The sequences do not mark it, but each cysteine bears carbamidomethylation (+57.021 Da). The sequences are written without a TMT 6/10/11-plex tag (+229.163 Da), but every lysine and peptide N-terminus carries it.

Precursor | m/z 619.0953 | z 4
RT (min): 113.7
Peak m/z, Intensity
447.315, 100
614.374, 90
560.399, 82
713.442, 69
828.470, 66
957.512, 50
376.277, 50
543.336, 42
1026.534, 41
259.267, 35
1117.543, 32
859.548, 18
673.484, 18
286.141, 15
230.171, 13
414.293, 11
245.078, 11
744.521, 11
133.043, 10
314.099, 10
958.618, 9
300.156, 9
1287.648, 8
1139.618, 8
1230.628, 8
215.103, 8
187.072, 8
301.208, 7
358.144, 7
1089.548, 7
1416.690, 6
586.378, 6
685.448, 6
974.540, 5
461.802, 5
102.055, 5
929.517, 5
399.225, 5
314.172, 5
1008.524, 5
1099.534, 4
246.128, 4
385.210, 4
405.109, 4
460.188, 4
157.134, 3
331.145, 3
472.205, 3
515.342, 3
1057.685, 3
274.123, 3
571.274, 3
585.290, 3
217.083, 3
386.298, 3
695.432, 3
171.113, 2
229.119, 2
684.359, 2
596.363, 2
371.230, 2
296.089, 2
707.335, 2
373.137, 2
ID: AIEAVDECLGEVVDAILAK (very high)
Mass error: -1.2 ppm
Intensity explained: 86%
Cleavages seen: 18 of 18
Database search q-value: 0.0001
Protein match: 2,3-bisphosphoglycerate-independent phosphoglycerate mutase (gpmI, P39773)
Taxon: Bacillus subtilis
Residues whose order the peaks leave open: none
Ions assigned: 447.32: y2, 614.37: b4, 560.40: y3, 713.44: b5, 828.47: b6, 957.51: b7, 376.28: y1, 543.34: b3, 1117.54: b8, 859.55: y6, 673.48: y4, 286.14: int AVD, 230.17: intact tag, 414.29: b2, 245.08: int DE, 744.52: y5, 133.04: imm. C(cam), 958.62: y7, 300.16: int EAV, 1287.65: b10, 1230.63: b9, 215.10: int VD, 187.07: int GE, 301.21: b1, 1089.55: a8, 1416.69: b11, 586.38: a4, 685.45: a5, 102.06: imm. E, 929.52: a7, 399.23: int LGEV, 314.17: int IEA, 1099.53: b8-H2O, 246.13: int CL-CO, 385.21: int GEVV, 405.11: int DEC, 460.19: int ECLG, 331.15: int CLG, 515.34: a3, 1057.69: y8, 274.12: int CL, 217.08: int DE-CO, 386.30: a2, 695.43: b5-H2O, 171.11: int AV, 229.12: int EV, 596.36: b4-H2O

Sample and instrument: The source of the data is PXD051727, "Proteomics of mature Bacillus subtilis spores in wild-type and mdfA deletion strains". Organism(s): Bacillus subtilis PY79. Experimental condition: strain: PY79; material: mature spores; extract: high pH reversed-phase peptide fraction; fraction: 4. Digestion: trypsin. Spectra were acquired on Orbitrap Fusion.